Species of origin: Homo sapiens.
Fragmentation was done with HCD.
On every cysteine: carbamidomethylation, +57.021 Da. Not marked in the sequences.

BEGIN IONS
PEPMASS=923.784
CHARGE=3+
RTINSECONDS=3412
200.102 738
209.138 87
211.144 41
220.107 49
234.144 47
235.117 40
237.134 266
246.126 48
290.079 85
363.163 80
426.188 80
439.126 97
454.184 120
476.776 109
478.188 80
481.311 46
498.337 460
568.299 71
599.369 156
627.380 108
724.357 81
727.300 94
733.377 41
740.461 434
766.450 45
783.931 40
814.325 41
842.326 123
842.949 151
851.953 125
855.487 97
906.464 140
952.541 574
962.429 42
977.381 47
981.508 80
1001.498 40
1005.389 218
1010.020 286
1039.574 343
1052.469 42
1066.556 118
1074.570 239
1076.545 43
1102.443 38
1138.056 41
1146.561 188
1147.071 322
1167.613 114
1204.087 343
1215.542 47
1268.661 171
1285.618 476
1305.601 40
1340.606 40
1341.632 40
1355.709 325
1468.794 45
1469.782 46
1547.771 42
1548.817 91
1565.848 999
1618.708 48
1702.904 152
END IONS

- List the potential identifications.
  AQYDCLGCVHPISTQSPDLEPILR, probability 0.99

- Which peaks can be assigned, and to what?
  b2 (200.10), int. VH-CO (209.14), int. PI (211.14), int. HP (235.12), int. VH (237.13), b3 (363.16), int. YDC (439.13), int. GCVH (454.18), y8 2+ (476.78), b4 (478.19), y4-NH3 (481.31), y4 (498.34), y5 (627.38), y6 (740.46), y15-H2O 2+ (842.95), y15 2+ (851.95), y7 (855.49), y8 (952.54), y17 2+ (981.51), y18-NH3 2+ (1001.50), y18 2+ (1010.02), y9 (1039.57), y19 2+ (1066.56), y20-NH3 2+ (1138.06), y20 2+ (1146.56), y20 2+ M+1 (1147.07), y21 2+ (1204.09), y22 2+ (1285.62), y12 (1355.71), y13 (1468.79), y14-NH3 (1548.82), y14 (1565.85), y15 (1702.90)

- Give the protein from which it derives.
  Kininogen-1 (KNG1, P01042), residues 138 to 161.

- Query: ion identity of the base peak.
  The ion y14 accounts for m/z 1565.848: the last 14 residues (PISTQSPDLEPILR), charge 1+.

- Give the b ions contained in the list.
  b2, b3 and b4.

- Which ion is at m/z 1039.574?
  You are looking at y9 at m/z 1039.574, which corresponds to the last 9 residues (SPDLEPILR), charge 1+.